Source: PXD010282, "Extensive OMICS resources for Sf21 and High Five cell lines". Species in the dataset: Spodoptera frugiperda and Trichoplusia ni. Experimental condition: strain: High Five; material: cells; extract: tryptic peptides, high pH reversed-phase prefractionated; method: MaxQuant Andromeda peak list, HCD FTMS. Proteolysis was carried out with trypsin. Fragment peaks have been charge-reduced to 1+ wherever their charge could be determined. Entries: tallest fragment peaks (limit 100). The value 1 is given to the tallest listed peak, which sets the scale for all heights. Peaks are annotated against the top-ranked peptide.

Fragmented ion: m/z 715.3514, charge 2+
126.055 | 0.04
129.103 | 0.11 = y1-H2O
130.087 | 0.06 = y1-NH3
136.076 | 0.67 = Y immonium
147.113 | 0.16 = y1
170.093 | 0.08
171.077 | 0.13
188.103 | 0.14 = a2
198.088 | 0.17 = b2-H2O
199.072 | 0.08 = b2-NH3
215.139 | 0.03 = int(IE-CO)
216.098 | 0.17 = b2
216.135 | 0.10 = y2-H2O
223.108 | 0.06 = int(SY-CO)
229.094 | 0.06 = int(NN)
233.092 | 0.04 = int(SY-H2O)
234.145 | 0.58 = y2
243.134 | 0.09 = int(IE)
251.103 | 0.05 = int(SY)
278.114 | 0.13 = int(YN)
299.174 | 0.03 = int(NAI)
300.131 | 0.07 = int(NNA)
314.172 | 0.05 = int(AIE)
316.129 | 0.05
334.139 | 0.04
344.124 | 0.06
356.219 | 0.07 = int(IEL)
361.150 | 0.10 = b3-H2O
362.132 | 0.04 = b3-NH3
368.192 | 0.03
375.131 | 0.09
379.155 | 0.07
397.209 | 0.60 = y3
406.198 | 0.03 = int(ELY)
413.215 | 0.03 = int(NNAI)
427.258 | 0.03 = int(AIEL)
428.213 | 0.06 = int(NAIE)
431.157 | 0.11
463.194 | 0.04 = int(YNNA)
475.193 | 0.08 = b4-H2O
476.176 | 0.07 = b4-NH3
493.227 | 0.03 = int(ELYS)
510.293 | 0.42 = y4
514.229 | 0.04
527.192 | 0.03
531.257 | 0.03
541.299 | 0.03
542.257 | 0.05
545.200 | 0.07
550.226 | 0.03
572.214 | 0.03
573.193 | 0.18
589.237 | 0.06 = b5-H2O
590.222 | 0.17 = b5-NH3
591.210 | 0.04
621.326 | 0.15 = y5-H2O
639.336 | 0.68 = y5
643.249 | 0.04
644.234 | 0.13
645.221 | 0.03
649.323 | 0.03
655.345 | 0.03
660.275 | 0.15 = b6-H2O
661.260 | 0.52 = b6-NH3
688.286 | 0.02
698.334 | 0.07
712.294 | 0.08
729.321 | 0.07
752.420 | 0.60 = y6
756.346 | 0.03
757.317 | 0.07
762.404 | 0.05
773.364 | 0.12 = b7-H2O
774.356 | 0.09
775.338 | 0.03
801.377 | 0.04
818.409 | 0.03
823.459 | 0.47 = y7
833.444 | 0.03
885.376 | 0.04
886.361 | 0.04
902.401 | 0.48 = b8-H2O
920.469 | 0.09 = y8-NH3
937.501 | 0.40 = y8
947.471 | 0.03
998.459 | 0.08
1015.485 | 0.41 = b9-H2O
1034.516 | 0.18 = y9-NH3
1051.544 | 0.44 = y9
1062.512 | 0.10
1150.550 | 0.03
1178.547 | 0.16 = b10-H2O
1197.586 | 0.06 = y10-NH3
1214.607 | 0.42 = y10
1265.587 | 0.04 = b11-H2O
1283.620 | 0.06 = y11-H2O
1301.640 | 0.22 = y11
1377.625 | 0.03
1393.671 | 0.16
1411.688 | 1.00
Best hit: QSYNNAIELYSK (prob. 99%)
Molecular formula: C63H96N16O22
Error: -0.2 ppm
Intensity explained: 74%
Bonds covered: 11 of 11
Observed mass: 1428.688 Da
Order not fixed by the main ion series: none